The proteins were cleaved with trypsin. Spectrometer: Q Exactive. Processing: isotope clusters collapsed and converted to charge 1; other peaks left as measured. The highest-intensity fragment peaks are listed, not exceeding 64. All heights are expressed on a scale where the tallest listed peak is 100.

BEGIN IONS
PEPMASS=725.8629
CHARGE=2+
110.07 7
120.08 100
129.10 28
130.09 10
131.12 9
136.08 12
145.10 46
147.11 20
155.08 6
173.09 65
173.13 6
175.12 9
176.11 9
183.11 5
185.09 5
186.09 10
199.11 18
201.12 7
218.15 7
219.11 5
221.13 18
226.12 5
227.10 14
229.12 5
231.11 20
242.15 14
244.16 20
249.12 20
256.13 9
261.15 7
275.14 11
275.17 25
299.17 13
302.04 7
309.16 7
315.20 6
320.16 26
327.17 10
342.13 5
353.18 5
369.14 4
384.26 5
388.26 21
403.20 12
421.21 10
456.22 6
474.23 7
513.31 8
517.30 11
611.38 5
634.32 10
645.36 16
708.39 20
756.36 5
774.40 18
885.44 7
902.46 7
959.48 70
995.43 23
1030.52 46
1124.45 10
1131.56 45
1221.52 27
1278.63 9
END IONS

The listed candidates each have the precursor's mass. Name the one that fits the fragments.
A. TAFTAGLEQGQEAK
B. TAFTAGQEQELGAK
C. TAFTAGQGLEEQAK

(B)

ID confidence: confident
Identified fragments: F immonium at 120.08, y9 at 959.48, b2 at 173.09, a2 at 145.10, y10 at 1030.52, y11 at 1131.56, y1-H2O at 129.10, b3 at 320.16, y3 at 275.17, y4 at 388.26, int(FT-H2O) at 231.11, y1 at 147.11, int(FT) at 249.12, int(FT-CO) at 221.13, y7 at 774.40, y6 at 645.36, int(LGA) at 242.15, b4-H2O at 403.20, y5 at 517.30, b4 at 421.21, y1-NH3 at 130.09, int(GQ) at 186.09, y12 at 1278.63, y8-NH3 at 885.44, y8 at 902.46, b5-H2O at 474.23, y2-NH3 at 201.12, y2 at 218.15, b2-H2O at 155.08, int(AF) at 219.11